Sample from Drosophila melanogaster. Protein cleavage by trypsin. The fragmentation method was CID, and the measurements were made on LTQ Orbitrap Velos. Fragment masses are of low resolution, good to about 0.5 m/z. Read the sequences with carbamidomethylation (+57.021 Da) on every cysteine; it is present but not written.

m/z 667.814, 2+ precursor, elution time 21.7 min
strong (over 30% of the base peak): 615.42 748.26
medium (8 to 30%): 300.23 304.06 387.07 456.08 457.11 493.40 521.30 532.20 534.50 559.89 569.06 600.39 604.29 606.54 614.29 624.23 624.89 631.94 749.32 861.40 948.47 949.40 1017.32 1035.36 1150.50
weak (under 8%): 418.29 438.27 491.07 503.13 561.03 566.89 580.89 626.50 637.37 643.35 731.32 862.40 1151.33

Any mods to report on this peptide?
No, there is none to report.

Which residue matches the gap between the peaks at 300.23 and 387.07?
Between the peaks lies a gap of 86.84, matching serine (S), for which the residue mass is 87.03.

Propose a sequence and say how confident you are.
#1 SPDSSLSENGSVR [firm]

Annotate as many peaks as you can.
ion	m/z
b3	300.23
b4	387.07
y4	418.29
b5-H2O	456.08
y5	532.20
y11-H2O^2	566.89
y12-H2O^2	615.42
y12^2	624.23
y6-H2O	643.35
y7-NH3	731.32
y7	748.26
y7 isotope	749.32
y8	861.40
y8 isotope	862.40
y9	948.47
y9 isotope	949.40
y10	1035.36
y11	1150.50